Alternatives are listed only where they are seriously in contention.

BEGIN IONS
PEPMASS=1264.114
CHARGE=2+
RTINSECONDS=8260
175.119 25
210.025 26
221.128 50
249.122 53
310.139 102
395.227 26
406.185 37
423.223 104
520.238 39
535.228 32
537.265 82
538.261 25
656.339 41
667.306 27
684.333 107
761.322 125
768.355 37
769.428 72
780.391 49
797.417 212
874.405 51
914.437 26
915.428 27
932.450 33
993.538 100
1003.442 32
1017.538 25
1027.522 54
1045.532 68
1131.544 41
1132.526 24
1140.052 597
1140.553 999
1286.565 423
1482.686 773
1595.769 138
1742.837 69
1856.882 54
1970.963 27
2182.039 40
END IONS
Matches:
  TFPPDLNFLPVPGEELPEEC[Carbamidomethyl]AR (prob. 99%)
Mods: carbamidomethylation on C20
Molecular formula: C114H171N27O36S
Bonds covered: 13 of 21
Protein: Clustered mitochondria protein homolog (CLUH, O75153)
Location: 569-590
Protein's organism: Homo sapiens
Measured neutral mass: 2526.213 Da
Residues whose order the peaks leave open: T1-F2, P4-L6, P10-V11, P12-E14, P17-E18, C20-A21
Peaks accounted for: 175.119 -> y1, 406.185 -> y3, 535.228 -> y4, 761.322 -> y6, 874.405 -> y7, 1003.442 -> y8, 1286.565 -> y11, 1482.686 -> y13, 1595.769 -> y14, 1742.837 -> y15, 1856.882 -> y16, 2182.039 -> y19, 1140.052 -> y20(2+), 249.122 -> b2, 932.450 -> b8, 1045.532 -> b9, 1131.544 -> y20-NH3(2+), 768.355 -> b7-NH3, 914.437 -> b8-H2O, 915.428 -> b8-NH3, 1027.522 -> b9-H2O, 221.128 -> a2, 1017.538 -> a9, 310.139 -> internal PPD, 423.223 -> internal PPDL, 537.265 -> internal PPDLN, 684.333 -> internal PPDLNF, 1140.553 -> y20(2+) M+1

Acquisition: The study's record names Homo sapiens and Mus musculus. The protease here was trypsin. These spectra were measured on Q Exactive.